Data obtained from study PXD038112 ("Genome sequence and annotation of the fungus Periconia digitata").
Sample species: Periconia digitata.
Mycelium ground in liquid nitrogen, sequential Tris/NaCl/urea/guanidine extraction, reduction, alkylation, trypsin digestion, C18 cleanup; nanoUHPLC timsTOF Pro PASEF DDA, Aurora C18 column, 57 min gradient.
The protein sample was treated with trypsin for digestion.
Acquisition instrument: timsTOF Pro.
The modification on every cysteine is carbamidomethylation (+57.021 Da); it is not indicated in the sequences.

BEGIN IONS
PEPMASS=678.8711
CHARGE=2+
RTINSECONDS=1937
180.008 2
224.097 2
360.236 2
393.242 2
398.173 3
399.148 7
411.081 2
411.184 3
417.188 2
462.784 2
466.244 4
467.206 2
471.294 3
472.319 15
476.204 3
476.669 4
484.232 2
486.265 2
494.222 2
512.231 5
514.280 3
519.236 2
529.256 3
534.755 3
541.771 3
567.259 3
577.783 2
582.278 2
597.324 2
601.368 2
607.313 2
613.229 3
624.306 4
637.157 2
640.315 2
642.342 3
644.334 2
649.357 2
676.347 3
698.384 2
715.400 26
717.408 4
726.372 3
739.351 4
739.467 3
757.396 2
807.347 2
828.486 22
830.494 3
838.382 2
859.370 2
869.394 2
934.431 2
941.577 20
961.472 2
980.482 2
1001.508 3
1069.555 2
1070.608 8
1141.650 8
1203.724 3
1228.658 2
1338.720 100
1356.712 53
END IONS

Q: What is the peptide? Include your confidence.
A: QSAELLNEIALR
Conf.: 99%

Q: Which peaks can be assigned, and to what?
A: 472.32 (y4) | 601.37 (y5) | 715.40 (y6) | 828.49 (y7) | 941.58 (y8) | 471.29 (y8++) | 1070.61 (y9) | 1141.65 (y10) | 1228.66 (y11) | 529.26 (b5) | 642.34 (b6) | 1069.56 (b10) | 698.38 (y6-NH3) | 462.78 (y8-NH3++) | 398.17 (b4-H2O) | 399.15 (b4-NH3) | 512.23 (b5-NH3) | 739.35 (b7-NH3) | 980.48 (b9-H2O)

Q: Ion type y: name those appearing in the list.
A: y4, y5, y6, y7, y8, y9, y10 and y11.

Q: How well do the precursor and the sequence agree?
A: The calculated m/z comes out at 678.8777, for an error of -9.7 ppm.